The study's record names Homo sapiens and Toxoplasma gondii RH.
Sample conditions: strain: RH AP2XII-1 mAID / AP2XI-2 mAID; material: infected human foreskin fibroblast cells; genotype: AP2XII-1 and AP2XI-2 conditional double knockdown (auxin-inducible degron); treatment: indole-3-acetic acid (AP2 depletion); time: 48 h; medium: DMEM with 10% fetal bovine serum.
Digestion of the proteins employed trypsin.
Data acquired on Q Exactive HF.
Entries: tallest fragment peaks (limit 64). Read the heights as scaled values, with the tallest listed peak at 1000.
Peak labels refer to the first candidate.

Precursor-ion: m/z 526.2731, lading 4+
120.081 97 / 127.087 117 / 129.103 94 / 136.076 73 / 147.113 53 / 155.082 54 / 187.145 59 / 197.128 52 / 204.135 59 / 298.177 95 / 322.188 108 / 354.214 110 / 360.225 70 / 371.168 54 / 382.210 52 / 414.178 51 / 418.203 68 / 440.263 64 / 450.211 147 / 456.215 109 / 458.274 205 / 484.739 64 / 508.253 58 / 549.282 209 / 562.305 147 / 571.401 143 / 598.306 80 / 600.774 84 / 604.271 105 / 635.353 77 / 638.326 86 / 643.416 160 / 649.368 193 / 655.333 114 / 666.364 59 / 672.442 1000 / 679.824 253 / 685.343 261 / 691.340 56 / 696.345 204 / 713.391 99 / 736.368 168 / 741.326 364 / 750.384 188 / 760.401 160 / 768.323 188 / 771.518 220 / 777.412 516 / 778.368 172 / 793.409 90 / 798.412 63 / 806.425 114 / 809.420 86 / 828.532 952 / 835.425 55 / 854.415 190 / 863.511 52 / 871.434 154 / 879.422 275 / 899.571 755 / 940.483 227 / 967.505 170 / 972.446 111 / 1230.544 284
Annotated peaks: 129.103 -> y1-H2O+ | 147.113 -> y1+ | 204.135 -> y2+ | 360.225 -> y4+ | 562.305 -> y6+ | 679.824 -> y13++ | 691.340 -> y7+ | 736.368 -> y14++ | 1230.544 -> y12+
Top candidate: AMLTTLLKEEGHSEAMGVGK
Confidence in the match: 90%
Elemental formula: C89H152N24O30S2
Intensity explained: 11%
Protein: FUSE-binding protein 2 / KH-type splicing regulatory protein (BN1205_037620, B6KT44)
Residues: 668-687
Taxon: Toxoplasma gondii